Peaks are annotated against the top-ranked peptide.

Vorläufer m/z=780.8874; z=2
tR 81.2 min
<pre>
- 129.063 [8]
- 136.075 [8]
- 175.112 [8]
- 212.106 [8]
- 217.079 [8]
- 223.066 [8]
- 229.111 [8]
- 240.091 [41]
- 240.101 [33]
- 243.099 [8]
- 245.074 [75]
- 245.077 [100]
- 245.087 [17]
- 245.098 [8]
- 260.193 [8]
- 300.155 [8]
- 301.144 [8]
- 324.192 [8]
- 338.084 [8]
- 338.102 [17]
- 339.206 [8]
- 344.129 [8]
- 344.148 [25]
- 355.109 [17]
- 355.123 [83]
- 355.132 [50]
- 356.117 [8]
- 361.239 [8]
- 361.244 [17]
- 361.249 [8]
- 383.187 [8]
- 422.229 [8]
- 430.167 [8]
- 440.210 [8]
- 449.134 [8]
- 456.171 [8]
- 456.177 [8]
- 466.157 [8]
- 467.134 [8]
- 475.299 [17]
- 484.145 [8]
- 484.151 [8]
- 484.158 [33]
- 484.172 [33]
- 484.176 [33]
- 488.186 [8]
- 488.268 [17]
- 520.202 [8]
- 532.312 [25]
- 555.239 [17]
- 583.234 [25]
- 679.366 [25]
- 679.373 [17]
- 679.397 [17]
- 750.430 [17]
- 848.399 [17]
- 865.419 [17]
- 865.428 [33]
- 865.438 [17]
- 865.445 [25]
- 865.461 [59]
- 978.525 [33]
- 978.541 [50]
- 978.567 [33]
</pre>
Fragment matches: 260.193 = y2 +IK, 361.244 = y3 +T, 532.312 = y5 +GN, 679.373 = y6 +F, 865.438 = y8 +DA, 978.525 = y9 +I, 240.101 = b2 +[Gln->pyro-Glu]-QQ, 355.123 = b3 +D, 484.172 = b4 +E, 583.234 = b5 +V, 848.399 = y8-NH3, 338.102 = b3-NH3, 466.157 = b4-H2O, 467.134 = b4-NH3, 212.106 = a2, 456.171 = a4, 555.239 = a5, 300.155 = int IDA, 344.148 = int DEV
Proposed sequence: [Gln->pyro-Glu]-QQDEVIDAFGNTIK (confidence 0.99)
Modifications: cyclisation to pyroglutamate on the N-terminus | Intensity explained: 31% | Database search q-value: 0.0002 | Protein match: Elongation factor 3 (CHLRE_04g222700v5, A8ISZ1) | Organism: Chlamydomonas reinhardtii | Order not fixed by the main ion series: Q1-Q2, D7-A8, G10-N11, I13-K14

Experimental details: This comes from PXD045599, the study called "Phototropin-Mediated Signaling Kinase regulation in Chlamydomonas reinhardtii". Sampled organism(s): Chlamydomonas reinhardtii. Phosphoproteomics of Chlamydomonas reinhardtii wild type and phototropin mutant cells to find kinases in the phototropin signaling pathway. Cells were dark acclimated and then exposed to blue light. Digestion of the proteins employed trypsin. The spectra were recorded on TripleTOF 5600.